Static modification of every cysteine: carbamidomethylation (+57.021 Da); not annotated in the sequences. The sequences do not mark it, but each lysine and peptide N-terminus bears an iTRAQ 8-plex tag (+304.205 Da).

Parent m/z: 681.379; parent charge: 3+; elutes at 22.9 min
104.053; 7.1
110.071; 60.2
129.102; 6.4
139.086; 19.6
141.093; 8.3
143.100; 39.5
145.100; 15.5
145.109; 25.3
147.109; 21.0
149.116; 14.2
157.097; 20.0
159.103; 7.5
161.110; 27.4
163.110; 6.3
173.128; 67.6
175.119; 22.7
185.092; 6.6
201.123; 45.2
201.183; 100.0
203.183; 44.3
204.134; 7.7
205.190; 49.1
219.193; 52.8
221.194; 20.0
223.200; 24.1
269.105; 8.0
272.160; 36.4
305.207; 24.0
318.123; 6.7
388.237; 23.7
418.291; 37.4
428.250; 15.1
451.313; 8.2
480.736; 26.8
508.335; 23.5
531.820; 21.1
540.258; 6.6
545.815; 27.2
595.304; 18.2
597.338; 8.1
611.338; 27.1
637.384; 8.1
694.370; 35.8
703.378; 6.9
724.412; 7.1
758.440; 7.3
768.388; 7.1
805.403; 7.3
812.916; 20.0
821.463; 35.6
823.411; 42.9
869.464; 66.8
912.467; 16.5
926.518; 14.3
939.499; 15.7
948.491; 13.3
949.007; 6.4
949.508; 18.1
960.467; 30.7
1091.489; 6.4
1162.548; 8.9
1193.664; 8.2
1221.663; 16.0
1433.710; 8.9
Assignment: LSNRPAFMPSEGK
Estimated confidence: 0.60
Other possibilities: ISNRPAFMPSEGK (0.35)
Fragment ions (best match):
| m/z | ion |
|---|---|
| 451.31 | y1 |
| 508.34 | y2 |
| 637.38 | y3 |
| 724.41 | y4 |
| 821.46 | y5 |
| 812.92 | y12 2+ |
| 418.29 | b1 |
| 388.24 | b4 2+ |
| 545.82 | b7 2+ |
| 1221.66 | b8 |
| 611.34 | b8 2+ |
| 703.38 | b10 2+ |
| 758.44 | b4-NH3 |
| 428.25 | b5-NH3 2+ |
| 926.52 | b6-NH3 |
| 694.37 | b10-H2O 2+ |
| 1193.66 | a8 |
| 104.05 | imm(M) |

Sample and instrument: Cleavage enzyme: trypsin. MS used: Q Exactive.